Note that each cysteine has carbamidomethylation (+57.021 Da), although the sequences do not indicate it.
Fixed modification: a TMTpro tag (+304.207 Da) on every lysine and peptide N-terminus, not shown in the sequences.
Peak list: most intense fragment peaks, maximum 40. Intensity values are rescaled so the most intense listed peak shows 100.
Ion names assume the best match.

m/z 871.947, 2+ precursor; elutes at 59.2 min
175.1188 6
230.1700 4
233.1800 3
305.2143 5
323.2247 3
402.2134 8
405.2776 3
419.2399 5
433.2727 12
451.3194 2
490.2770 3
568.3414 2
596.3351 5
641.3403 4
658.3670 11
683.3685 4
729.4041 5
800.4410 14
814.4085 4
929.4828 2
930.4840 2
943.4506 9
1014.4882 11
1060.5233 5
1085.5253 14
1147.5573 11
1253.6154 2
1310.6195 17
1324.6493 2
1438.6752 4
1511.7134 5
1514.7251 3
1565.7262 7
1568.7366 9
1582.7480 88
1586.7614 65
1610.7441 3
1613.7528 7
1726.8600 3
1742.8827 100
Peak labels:
175.1188 → y1 +R
419.2399 → y3 +PF
490.2770 → y4 +A
658.3670 → y6 +PA
729.4041 → y7 +A
800.4410 → y8 +A
929.4828 → y9 +E
1060.5233 → y10 +M
1147.5573 → y11 +S
1310.6195 → y12 +Y
433.2727 → b1 +Q
596.3351 → b2 +Y
683.3685 → b3 +S
814.4085 → b4 +M
943.4506 → b5 +E
1014.4882 → b6 +A
1085.5253 → b7 +A
1253.6154 → b9 +PA
1324.6493 → b10 +A
402.2134 → y3-NH3
641.3403 → y6-NH3
405.2776 → a1
568.3414 → a2
1742.8827 → precursor
305.2143 → intact tag
ID: QYSMEAAPAAPFR (confidence 99%)
Modifications: only the fixed ones
Chemical formula: C72[13C]7H120N18[15N]2O22S
Theoretical neutral mass: 1741.8782 Da
Cleavages seen: 10 of 12
Precursor neutral mass: 1741.879 Da

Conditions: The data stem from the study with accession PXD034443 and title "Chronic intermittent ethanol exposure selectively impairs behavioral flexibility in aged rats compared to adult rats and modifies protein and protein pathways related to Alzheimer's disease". This one is from Rattus norvegicus. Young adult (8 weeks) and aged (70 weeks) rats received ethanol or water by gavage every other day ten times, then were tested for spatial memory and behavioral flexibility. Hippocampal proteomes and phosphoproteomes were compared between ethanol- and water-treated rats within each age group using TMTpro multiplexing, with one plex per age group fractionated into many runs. Sample details: material: hippocampus; time: aged (70 weeks old at start); tmt mix: ethanol gavage and water gavage rats; fraction: 24. Proteins were digested with trypsin. Spectra from Q Exactive HF.